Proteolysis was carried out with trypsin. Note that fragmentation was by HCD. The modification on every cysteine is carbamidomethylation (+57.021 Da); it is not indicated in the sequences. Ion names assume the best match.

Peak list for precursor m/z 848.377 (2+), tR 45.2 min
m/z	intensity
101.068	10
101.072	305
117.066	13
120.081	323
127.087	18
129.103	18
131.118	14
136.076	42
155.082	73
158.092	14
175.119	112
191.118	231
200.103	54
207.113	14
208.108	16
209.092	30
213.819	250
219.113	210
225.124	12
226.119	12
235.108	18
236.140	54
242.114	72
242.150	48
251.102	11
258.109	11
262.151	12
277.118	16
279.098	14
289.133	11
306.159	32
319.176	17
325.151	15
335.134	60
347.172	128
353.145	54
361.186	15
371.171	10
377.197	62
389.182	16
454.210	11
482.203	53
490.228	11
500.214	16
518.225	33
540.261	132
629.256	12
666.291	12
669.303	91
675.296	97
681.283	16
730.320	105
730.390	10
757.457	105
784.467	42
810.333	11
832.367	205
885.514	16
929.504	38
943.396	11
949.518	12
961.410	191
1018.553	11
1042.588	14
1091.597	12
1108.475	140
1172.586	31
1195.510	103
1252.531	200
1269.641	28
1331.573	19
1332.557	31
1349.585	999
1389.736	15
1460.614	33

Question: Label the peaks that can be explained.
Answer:
y1 +R: 175.119
y2 +M: 306.159
y3 +A: 377.197
y4 +Y: 540.261
y5 +E: 669.303
y6 +Y: 832.367
y7 +E: 961.410
y8 +F: 1108.475
y9 +S: 1195.510
y10 +G: 1252.531
y11 +P: 1349.585
y11++: 675.296
b2 +FA: 219.113
b3 +Q: 347.172
y1-NH3: 158.092
y2-NH3: 289.133
y7-H2O: 943.396
y11-H2O: 1331.573
y11-NH3: 1332.557
y11-H2O++: 666.291
y12-NH3: 1460.614
y12-H2O++: 730.320
a2: 191.118
a3: 319.176
PG-CO internal: 127.087
PG internal: 155.082
AQ internal: 200.103
SF-CO internal: 207.113
QP internal: 226.119
SF internal: 235.108
PGS internal: 242.114
FE internal: 277.118
PGSF internal: 389.182
PGSFE internal: 518.225
imm. Q: 101.072
imm. F: 120.081
imm. Y: 136.076

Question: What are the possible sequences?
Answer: FAQPGSFEYEYAMR
Match confidence: 99%

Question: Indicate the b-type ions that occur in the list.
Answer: b2 and b3.

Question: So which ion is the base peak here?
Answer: m/z 1349.585 = y11; the last 11 residues (PGSFEYEYAMR), charge 1+.